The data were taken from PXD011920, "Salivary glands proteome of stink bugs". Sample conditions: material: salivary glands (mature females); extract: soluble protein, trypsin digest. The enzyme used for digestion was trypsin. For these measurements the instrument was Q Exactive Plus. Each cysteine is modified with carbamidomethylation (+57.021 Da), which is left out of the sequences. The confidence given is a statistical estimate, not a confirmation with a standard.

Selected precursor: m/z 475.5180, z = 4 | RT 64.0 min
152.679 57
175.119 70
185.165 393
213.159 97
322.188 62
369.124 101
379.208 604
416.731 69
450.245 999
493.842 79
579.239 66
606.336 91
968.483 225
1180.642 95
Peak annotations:
y1 175.119
y2 322.188
y3 379.208
y4 450.245
y6 606.336
b2 213.159
b10 1180.642
a2 185.165
Call: IVEFLNHLVDIGVAGFR
Confidence: fairly confident
Mods: none
Chemical formula: C89H139N23O23
Theoretical neutral mass: 1898.0414 Da
Error: +0.8 ppm
Intensity explained: 80%
Backbone bonds with an ion: 7 of 16
Stretches of unproven order: I1-V2, E3-D10, G12-V13